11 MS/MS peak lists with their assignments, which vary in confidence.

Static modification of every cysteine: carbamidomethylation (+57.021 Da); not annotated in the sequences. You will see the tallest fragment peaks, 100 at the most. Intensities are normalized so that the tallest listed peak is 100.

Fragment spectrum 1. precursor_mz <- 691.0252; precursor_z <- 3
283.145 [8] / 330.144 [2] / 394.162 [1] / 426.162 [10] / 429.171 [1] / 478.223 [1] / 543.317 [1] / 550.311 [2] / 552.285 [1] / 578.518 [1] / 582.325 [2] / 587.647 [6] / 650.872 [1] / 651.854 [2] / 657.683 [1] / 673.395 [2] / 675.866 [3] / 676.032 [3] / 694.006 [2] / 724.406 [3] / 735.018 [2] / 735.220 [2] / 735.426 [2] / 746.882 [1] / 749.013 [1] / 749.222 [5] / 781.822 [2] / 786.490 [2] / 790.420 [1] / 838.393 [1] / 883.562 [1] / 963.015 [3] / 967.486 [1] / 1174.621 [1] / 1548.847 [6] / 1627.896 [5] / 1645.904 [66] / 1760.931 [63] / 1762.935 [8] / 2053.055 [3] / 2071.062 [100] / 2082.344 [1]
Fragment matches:
673.395 y6
786.490 y7
650.872 y10++
724.406 y11++
1548.847 y12
1645.904 y13
1760.931 y14
587.647 y14+++
426.162 b3
1627.896 y13-H2O
283.145 a2
2071.062 parent
Rank 1: FYDPTFK(hib)YHLTVAQVR, probability 0.40
Neutral mass: 2070.054 Da

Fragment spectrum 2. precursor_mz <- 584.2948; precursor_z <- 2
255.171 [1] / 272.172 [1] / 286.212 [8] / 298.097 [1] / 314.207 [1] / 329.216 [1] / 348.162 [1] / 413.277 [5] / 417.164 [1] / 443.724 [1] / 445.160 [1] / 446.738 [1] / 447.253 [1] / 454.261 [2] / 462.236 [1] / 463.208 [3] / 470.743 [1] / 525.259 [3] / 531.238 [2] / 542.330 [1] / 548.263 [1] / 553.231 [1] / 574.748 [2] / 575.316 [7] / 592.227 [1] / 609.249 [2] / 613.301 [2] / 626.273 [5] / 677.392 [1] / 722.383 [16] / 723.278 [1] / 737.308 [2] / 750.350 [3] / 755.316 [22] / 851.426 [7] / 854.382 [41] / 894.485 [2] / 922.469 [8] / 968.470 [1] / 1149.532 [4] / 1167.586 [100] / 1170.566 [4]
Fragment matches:
463.208 y3
626.273 y4
755.316 y5
854.382 y6
314.207 b2
413.277 b3
609.249 y4-NH3
737.308 y5-H2O
286.212 a2
1167.586 parent
Rank 1: K(lac)LVEYCQR, probability 0.75
Neutral mass: 1166.575 Da

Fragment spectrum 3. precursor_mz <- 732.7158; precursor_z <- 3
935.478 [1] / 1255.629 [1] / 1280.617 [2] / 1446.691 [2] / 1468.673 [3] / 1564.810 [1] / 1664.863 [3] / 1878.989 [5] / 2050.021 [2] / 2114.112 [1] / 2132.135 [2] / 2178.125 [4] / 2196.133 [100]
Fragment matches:
1280.617 y12
1664.863 y16
1878.989 y17
1255.629 b11
2050.021 b19
2196.133 parent
Rank 1: M(ox)GIK(hib)TVAIHSDVDASSVHVK, probability 0.40
Neutral mass: 2195.126 Da

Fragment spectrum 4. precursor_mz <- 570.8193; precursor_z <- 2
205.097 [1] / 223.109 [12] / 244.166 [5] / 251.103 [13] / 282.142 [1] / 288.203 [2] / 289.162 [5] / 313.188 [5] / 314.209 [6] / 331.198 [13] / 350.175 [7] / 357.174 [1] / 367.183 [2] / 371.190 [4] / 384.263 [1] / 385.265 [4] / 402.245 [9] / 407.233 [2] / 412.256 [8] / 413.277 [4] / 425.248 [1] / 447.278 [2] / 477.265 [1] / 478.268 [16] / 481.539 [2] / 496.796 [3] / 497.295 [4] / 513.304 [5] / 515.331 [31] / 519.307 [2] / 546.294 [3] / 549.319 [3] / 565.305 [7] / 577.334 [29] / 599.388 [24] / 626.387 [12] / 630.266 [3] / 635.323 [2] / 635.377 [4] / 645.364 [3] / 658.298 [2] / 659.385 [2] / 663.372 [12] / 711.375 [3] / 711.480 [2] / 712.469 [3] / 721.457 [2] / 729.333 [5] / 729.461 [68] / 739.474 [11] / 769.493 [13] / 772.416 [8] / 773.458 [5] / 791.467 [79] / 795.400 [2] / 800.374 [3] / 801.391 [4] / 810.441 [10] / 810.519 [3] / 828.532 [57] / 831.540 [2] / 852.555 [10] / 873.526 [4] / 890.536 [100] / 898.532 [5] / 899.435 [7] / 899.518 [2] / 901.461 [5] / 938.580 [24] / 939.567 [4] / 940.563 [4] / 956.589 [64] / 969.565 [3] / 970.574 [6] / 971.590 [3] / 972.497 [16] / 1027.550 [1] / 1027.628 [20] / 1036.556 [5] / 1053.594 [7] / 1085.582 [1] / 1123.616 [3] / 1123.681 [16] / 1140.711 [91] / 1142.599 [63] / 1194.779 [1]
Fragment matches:
244.166 y2
331.198 y3
478.268 y4
577.334 y5
791.467 y6
890.536 y7
1053.594 y8
251.103 b2
350.175 b3
663.372 b5
810.441 b6
313.188 y3-H2O
773.458 y6-H2O
546.294 b4-H2O
645.364 b5-H2O
223.109 a2
635.377 a5
413.277 int VK(hib)V
Rank 1: SYVK(hib)VFSPK, probability 0.90
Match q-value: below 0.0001; Neutral mass: 1139.624 Da; Order taken from the database: P8-K9

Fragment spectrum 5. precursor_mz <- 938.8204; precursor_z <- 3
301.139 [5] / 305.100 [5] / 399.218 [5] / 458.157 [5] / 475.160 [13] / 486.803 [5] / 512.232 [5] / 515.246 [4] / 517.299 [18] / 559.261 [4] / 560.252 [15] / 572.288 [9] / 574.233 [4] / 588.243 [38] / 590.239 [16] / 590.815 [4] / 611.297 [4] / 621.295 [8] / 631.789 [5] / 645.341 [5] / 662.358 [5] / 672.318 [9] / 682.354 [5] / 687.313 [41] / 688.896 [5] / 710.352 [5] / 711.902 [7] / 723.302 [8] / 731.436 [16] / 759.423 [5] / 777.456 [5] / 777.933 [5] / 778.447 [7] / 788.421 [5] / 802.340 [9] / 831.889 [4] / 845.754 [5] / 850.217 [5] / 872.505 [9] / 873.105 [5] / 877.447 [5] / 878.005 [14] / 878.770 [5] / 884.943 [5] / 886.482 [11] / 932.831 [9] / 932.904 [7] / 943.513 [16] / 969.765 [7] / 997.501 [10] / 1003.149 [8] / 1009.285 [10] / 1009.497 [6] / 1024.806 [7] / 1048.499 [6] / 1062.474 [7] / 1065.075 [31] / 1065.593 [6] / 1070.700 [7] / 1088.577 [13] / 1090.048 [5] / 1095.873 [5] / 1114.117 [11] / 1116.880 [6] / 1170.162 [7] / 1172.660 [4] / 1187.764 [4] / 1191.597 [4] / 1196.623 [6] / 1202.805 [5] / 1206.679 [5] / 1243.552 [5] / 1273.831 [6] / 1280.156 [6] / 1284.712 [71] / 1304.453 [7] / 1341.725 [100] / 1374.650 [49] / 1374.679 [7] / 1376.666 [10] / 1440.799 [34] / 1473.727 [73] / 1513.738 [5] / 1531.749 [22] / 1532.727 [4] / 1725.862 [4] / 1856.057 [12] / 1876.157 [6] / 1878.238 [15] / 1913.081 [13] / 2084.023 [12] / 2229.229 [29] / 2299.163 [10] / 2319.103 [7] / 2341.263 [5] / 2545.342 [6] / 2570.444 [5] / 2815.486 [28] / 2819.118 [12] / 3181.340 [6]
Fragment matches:
517.299 y4
731.436 y5
1088.577 y8
1284.712 y10
1341.725 y11
1440.799 y12
777.456 y13++
1114.117 y20++
475.160 b5
588.243 b6
687.313 b7
802.340 b8
1374.650 b14
1473.727 b15
2084.023 b21
662.358 y11-H2O++
711.902 y12-H2O++
1243.552 b13-H2O
560.252 a6
932.831 parent-H2O+++
Rank 1: GGCEAIVDTGTSLLVGPVEEVK(hib)ELQK, probability 0.40
Neutral mass: 2813.439 Da

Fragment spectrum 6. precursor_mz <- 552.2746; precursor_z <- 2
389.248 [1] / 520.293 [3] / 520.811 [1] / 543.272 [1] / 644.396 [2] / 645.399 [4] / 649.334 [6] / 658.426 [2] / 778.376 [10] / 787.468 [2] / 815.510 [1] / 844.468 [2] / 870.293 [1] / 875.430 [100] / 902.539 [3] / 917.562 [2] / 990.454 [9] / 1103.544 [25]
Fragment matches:
389.248 y2
520.293 y3
649.334 y4
778.376 y5
875.430 y6
990.454 y7
543.272 parent-H2O++
1103.544 parent
Rank 1: LDPEEMK(hib)R, probability 0.90
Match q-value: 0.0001; Neutral mass: 1102.535 Da; Order taken from the database: K7-R8

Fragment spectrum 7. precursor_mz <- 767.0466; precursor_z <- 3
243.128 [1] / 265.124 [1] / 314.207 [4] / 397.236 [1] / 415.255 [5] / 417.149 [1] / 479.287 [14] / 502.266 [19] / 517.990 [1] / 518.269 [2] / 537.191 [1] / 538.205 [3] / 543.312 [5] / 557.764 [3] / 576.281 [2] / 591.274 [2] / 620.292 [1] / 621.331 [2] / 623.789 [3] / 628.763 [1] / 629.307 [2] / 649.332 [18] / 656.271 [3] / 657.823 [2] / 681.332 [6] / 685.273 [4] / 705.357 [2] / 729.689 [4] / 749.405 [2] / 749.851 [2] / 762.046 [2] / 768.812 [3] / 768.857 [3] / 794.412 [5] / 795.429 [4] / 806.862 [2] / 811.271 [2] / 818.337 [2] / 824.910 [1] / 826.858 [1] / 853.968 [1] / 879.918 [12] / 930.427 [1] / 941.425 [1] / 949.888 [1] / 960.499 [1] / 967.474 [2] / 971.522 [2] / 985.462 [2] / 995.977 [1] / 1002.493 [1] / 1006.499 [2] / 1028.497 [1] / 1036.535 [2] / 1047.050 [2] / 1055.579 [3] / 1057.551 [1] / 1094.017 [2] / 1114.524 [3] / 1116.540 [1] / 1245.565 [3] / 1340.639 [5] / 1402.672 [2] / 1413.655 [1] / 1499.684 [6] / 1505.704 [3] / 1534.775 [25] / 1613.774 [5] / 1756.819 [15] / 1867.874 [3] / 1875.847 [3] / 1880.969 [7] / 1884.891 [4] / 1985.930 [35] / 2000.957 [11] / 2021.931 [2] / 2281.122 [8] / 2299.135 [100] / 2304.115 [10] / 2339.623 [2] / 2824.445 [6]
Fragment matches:
518.269 y4
681.332 y5
794.412 y6
657.823 y10++
1756.819 y14
1884.891 y15
1985.930 y16
314.207 b2
415.255 b3
543.312 b4
1114.524 b9
557.764 b9++
1245.565 b10
1505.704 b12
1867.874 y15-NH3
967.474 b8-H2O
1340.639 b11-H2O
2299.135 parent
Rank 1: LK(lac)TQPTDEEMLFIYSHFK, probability 0.75
Neutral mass: 2298.118 Da

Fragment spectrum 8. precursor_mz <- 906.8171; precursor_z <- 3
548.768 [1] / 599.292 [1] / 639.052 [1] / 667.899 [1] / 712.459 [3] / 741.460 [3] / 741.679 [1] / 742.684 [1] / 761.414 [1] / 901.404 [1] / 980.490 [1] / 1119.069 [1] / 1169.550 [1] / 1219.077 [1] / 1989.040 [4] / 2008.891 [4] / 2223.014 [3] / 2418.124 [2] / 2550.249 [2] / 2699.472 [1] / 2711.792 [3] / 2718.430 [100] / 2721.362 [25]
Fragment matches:
741.460 y7
1989.040 y18
980.490 b17-H2O++
2718.430 parent
Rank 1: LDSVTK(hib)SPIYSHFSETVSGLPVIR, probability 0.30
Neutral mass: 2717.429 Da

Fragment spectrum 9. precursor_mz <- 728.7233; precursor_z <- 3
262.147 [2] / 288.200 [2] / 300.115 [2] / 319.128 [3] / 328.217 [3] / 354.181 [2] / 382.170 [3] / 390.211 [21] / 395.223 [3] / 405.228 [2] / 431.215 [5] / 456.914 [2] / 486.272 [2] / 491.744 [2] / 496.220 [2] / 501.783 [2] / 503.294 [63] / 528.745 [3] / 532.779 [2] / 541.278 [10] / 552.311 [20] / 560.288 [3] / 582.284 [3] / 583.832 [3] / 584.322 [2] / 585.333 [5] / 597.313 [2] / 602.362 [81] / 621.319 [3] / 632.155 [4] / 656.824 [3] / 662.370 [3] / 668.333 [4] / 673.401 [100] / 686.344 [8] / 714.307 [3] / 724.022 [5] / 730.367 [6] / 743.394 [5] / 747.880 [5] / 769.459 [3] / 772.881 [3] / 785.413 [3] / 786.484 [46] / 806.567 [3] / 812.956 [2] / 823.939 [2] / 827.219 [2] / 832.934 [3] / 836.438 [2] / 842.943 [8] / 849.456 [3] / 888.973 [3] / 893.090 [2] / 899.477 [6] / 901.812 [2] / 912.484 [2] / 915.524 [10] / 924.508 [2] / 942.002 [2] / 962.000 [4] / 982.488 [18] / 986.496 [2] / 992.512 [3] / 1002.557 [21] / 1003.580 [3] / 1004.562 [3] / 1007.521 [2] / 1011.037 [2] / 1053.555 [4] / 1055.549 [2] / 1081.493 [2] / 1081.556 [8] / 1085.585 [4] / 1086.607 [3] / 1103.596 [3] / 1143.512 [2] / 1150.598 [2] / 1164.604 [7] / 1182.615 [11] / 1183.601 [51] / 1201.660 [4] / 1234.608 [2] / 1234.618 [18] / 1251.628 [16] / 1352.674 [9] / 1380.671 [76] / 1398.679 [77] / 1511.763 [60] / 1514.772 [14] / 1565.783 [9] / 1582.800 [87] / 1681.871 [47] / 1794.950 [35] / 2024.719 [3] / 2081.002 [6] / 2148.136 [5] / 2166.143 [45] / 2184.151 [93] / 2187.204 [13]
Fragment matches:
262.147 y2
390.211 y3
503.294 y4
602.362 y5
673.401 y6
786.484 y7
915.524 y8
1002.557 y9
501.783 y9++
1103.596 y10
552.311 y10++
812.956 y14++
992.512 y17++
431.215 b4
982.488 b8
491.744 b8++
1081.556 b9
541.278 b9++
1182.615 b10
1398.679 b12
1511.763 b13
1582.800 b14
1681.871 b15
1794.950 b16
962.000 b17++
486.272 y4-NH3
585.333 y5-NH3
769.459 y7-NH3
1085.585 y10-H2O
1164.604 b10-H2O
1251.628 b11-H2O
1380.671 b12-H2O
747.880 b13-NH3++
1565.783 b14-NH3
832.934 b15-NH3++
888.973 b16-H2O++
1053.555 a9
2184.151 parent
Rank 1: SLETEHK(hib)AVTSEIAVLQSR, probability 0.90
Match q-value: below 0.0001; Neutral mass: 2183.148 Da; Order taken from the database: S1-L2, E3-T4, H6-A8, S18-R19

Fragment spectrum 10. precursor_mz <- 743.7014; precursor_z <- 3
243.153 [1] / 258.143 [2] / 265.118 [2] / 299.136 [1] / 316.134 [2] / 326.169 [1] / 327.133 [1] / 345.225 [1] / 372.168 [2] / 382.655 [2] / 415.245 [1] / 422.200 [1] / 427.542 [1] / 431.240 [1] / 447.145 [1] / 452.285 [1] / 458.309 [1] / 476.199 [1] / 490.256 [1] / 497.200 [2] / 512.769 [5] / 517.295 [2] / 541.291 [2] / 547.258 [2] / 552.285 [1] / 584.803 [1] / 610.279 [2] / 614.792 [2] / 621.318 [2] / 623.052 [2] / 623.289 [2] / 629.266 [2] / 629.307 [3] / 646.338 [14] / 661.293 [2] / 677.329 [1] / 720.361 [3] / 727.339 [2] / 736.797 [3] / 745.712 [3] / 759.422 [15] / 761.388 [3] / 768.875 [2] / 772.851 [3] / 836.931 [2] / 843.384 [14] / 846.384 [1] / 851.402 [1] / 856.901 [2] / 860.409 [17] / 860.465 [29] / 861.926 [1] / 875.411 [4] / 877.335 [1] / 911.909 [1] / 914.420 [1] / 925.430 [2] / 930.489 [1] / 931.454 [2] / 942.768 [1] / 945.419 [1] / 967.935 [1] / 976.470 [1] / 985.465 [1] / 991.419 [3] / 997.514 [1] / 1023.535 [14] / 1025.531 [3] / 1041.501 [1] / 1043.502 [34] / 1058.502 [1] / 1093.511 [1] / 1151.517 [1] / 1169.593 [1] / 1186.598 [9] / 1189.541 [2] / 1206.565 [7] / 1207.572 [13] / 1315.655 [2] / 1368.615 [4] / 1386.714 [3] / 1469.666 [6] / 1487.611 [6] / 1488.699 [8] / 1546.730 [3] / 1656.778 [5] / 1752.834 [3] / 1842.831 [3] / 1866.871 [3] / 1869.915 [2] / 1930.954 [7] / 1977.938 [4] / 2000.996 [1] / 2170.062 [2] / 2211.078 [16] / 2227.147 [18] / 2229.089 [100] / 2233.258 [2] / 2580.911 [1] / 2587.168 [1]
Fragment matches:
517.295 y4
646.338 y5
759.422 y6
860.465 y7
1023.535 y8
1186.598 y9
1043.502 b9
1206.565 b10
856.901 b14++
258.143 y2-NH3
629.307 y5-NH3
584.803 y9-H2O++
327.133 b4-NH3
1189.541 b10-NH3
2229.089 parent
Rank 1: AGQSDKDVK(glut)YYTLEEIQK, probability 0.30; else AGQSDK(glut)DVKYYTLEEIQK, probability 0.05
Neutral mass: 2228.082 Da

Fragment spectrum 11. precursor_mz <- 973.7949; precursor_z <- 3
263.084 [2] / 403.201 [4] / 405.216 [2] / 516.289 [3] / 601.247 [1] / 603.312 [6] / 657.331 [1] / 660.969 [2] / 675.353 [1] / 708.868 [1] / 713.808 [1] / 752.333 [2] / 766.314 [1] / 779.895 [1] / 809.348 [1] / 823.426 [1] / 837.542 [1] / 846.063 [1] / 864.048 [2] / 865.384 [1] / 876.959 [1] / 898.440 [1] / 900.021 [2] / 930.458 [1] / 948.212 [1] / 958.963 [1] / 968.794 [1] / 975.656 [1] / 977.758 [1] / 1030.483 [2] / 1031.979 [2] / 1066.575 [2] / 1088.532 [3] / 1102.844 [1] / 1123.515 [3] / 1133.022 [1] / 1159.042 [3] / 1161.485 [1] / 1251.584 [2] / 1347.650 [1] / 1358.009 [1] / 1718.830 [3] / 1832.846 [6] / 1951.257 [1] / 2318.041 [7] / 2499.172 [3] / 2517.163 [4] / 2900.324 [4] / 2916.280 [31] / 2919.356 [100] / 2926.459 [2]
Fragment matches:
403.201 y3
516.289 y4
603.312 y5
1088.532 y10
779.895 y14++
601.247 b5
1161.485 b9
1030.483 b17++
1123.515 b19++
1159.042 b20++
2517.163 b22
657.331 y6-NH3
2499.172 b22-H2O
2919.356 parent
Rank 1: VENEEGK(hib)CEVTEVNKLDGEASINNR, probability 0.25; else VENEEGKCEVTEVNK(hib)LDGEASINNR, probability 0.10
Neutral mass: 2918.363 Da

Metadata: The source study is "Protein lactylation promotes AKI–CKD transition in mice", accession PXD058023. Taxonomy: Mus musculus. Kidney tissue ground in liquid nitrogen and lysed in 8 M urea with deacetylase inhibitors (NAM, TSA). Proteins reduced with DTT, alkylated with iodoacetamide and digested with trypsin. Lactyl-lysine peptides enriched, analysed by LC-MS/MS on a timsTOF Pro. Enzymatic digestion was performed using trypsin. Instrument for these spectra: timsTOF Pro. Fragment m/z values are singly charged equivalents where a charge could be assigned, and as recorded otherwise.